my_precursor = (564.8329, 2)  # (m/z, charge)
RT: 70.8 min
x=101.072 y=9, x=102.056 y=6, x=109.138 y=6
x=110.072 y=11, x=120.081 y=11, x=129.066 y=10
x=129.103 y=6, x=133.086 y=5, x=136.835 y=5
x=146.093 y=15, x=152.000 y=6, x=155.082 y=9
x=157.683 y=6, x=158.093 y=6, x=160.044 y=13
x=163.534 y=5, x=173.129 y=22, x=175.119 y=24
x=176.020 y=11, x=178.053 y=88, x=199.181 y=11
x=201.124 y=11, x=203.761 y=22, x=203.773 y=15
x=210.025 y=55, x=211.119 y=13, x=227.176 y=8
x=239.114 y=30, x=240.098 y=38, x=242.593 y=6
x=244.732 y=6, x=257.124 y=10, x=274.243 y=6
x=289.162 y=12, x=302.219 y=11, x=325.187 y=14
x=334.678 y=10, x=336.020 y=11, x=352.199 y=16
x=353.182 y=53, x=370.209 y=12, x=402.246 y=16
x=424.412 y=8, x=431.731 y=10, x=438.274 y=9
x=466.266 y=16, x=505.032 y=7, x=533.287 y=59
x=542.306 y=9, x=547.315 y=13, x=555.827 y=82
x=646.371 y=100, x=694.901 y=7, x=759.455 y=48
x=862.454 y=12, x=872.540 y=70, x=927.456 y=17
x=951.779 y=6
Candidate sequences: {"QQLILMLNR": "firm, 99%"}
Modifications: none
Elemental formula: C49H89N15O13S
Share of listed intensity explained: 55%
Backbone bonds with an ion: 7 of 8
Organism: Homo sapiens
Precursor neutral mass: 1127.651 Da
Order taken from the database: none
Fragment annotation:
101.072 a1
158.093 y1-17
175.119 y1
199.181 LI-28 internal
227.176 LI internal
239.114 b2-18
240.098 b2-17
257.124 b2
289.162 y2
352.199 b3-18
353.182 b3-17
370.209 b3
402.246 y3
466.266 b4-17
533.287 y4
555.827 precursor-18(2+)
646.371 y5
759.455 y6
872.540 y7

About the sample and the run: The biological material was derived from Homo sapiens. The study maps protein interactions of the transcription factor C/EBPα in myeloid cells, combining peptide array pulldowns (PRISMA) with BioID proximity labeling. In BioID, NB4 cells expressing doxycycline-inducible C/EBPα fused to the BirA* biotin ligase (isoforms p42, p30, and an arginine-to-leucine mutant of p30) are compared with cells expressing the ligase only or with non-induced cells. Conditions of this sample: strain: NB4; material: cells; extract: neutravidin pulldown of biotinylated proteins; method: BioID, label-free DDA, Q Exactive HF-X. Peptides were generated by digestion with trypsin. Fragmentation used: HCD.